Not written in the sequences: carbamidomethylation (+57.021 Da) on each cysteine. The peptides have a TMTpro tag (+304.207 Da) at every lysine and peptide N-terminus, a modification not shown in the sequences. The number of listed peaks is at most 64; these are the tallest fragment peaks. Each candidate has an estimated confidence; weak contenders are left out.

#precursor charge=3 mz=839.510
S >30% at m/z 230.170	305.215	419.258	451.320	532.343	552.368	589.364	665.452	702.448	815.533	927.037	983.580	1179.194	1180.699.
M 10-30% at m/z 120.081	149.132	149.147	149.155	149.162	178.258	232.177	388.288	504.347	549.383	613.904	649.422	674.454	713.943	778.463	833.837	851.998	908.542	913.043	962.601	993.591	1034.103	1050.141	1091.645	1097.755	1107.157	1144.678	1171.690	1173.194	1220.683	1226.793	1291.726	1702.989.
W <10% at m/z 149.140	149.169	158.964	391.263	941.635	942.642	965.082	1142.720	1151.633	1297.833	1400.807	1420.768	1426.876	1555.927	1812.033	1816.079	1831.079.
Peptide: VQGLLNTAATQLTSLIHK
Estimated confidence: fairly high
Next best: none in contention
Chemical formula: C100[13C]14H196N26[15N]4O32
Calculated monoisotopic mass: 2515.4983 Da
Share of listed intensity explained: 27%
Backbone bonds with an ion: 5 of 17
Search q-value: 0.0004
Protein match: Limbin (Evc2, Q8K1G2)
Organism: Mus musculus
Interpreted peaks: intact tag (305.22); y1 (451.32); a2 (504.35); b2 (532.34); b3 (589.36); a4 (674.45); b4 (702.45); b5 (815.53); precursor-NH3^3+ (833.84)
Probably mixed in: NIGILFEEAEKLTK, 3+, precursor 839.84. Ions: y2 (552.37); y3 (665.45); b6 (962.60); b7 (1091.65); y4 (1097.76); b8 (1220.68); y5 (1226.79); b9 (1291.73); y6 (1297.83); b10 (1420.77); y7 (1426.88); y8 (1555.93); y9 (1702.99); y10 (1816.08)

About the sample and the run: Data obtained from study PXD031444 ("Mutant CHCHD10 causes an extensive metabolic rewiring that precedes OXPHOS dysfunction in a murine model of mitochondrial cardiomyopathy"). Biological source: Mus musculus. Experimental condition: material: heart. The peptides come from proteins digested with trypsin. Precursors were fragmented using HCD; instrument: Orbitrap Fusion Lumos.